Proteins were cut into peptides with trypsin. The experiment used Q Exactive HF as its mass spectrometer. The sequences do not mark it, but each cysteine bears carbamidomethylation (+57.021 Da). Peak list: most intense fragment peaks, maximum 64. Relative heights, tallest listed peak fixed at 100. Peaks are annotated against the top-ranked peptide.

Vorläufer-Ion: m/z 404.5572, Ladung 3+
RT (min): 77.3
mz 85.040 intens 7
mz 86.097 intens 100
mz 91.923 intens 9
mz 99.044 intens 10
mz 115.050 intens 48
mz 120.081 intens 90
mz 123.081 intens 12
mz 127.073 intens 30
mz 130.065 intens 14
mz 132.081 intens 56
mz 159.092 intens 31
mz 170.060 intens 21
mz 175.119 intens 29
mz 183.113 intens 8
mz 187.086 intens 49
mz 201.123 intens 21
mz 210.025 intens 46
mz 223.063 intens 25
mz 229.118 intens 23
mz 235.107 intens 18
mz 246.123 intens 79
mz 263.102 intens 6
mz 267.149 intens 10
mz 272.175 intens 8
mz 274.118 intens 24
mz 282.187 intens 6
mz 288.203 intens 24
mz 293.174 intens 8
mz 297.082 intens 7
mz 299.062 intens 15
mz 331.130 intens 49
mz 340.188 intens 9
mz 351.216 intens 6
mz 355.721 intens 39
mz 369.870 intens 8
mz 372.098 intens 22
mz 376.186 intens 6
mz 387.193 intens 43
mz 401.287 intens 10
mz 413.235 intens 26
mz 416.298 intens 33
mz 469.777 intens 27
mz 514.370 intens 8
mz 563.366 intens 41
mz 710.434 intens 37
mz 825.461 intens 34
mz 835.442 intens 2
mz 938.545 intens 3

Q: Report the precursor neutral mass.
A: A neutral mass of 1210.650 Da follows from (m/z − 1.00728) × 3.

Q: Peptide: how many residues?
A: It contains 9 residues.

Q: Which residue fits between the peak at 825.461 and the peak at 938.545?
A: The gap amounts to 113.084; the matching residue is leucine or isoleucine (L/I) at residue mass 113.084.

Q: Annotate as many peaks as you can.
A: 175.119 y1, 288.203 y2, 416.298 y3, 563.366 y4, 282.187 y4^2, 710.434 y5, 355.721 y5^2, 825.461 y6, 413.235 y6^2, 938.545 y7, 469.777 y7^2, 274.118 b2, 246.123 a2, 201.123 internal LD-CO, 229.118 internal LD, 235.107 internal DF-CO, 263.102 internal DF, 376.186 internal LDF, 86.097 immonium L/I, 120.081 immonium F, 159.092 immonium W

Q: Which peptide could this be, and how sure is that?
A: SWLDFFKIR
Confidence in the match: confident

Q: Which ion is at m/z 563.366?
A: m/z 563.366, ion y4, the last 4 residues (FKIR), charge 1+.

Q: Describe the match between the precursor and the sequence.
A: m/z (calc) = 404.5572; error = -0.1 ppm.

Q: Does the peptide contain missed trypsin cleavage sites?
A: Cleavage was missed after K7, for a total of 1.